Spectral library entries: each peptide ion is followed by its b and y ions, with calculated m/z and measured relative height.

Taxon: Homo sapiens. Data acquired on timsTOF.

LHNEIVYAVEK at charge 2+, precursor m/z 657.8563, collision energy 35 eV
[251.150,24] = b2
[276.155,62] = y2
[365.193,39] = b3
[375.224,69] = y3
[446.261,42] = y4
[494.236,68] = b4
[607.320,56] = b5
[609.324,47] = y5
[706.388,42] = b6
[708.393,80] = y6
[821.477,37] = y7
[869.452,100] = b7
[940.489,78] = b8
[950.519,53] = y8
[1039.557,22] = b9
[1064.562,71] = y9
[1168.600,17] = b10
[1201.621,22] = y10

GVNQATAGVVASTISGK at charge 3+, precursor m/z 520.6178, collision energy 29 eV
[291.166,39] = y3
[404.250,30] = y4
[470.236,39] = b5
[505.298,53] = y5
[592.330,16] = y6
[642.321,37] = b7
[663.367,100] = y7
[699.342,56] = b8
[702.378,27] = y15^2+
[762.436,23] = y8
[798.410,17] = b9
[1055.548,25] = b12
[1161.647,17] = y13

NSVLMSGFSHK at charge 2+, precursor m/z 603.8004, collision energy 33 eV
[202.082,20] = b2
[284.172,46] = y2
[301.151,39] = b3
[371.204,19] = y3
[414.235,27] = b4
[545.275,36] = b5
[575.294,33] = y5
[632.307,31] = b6
[662.326,100] = y6
[793.366,87] = y7
[906.450,61] = y8
[1005.519,22] = y9
[1092.551,31] = y10

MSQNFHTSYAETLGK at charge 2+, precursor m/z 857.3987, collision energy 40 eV
[418.266,27] = y4
[461.181,58] = b4
[608.250,100] = b5
[618.346,64] = y6
[745.309,60] = b6
[781.409,43] = y7
[846.356,39] = b7
[868.441,43] = y8
[969.489,25] = y9
[1096.452,33] = b9
[1106.548,23] = y10
[1296.531,36] = b11
[1367.659,78] = y12
[1397.579,21] = b12

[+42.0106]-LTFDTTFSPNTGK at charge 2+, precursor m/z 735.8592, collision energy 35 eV
[257.150,51] = b2
[305.182,62] = y3
[516.278,100] = y5
[519.245,91] = b4
[603.310,57] = y6
[620.293,60] = b5
[721.340,82] = b6
[750.378,57] = y7
[851.426,63] = y8
[868.409,46] = b7
[952.473,52] = y9
[955.441,29] = b8
[1067.500,48] = y10
[1214.569,74] = y11
[1315.616,37] = y12

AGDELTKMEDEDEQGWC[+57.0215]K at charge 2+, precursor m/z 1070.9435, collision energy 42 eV
[307.143,86] = y2
[550.244,98] = y4
[807.345,100] = y6
[1051.415,61] = y8
[1090.472,87] = b10
[1334.542,42] = b12

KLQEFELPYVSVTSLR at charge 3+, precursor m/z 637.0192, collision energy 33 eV
[242.186,61] = b2
[370.245,54] = b3
[375.235,57] = y3
[381.229,70] = y7^2+
[388.203,89] = b6^2+
[444.745,31] = b7^2+
[476.283,81] = y4
[493.271,73] = b8^2+
[511.287,74] = y9^2+
[575.351,63] = y5
[624.337,51] = b10^2+
[632.351,45] = y11^2+
[646.356,37] = b5
[662.383,64] = y6
[717.387,35] = b12^2+
[761.452,37] = y7
[775.398,23] = b6
[888.483,100] = b7
[924.515,46] = y8
[1021.568,53] = y9
[1148.599,21] = b9
[1247.667,35] = b10

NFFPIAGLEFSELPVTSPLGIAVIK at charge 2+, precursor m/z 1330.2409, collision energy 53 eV
[409.187,100] = b3
[619.324,69] = b5
[690.361,54] = b6
[810.545,64] = y8
[860.466,91] = b8
[1194.746,65] = y12
[1352.652,32] = b12

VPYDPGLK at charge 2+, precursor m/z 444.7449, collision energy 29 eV
[260.197,37] = y2
[317.218,39] = y3
[414.271,100] = y4
[475.219,21] = b4
[529.298,31] = y5
[692.361,65] = y6
[789.414,34] = y7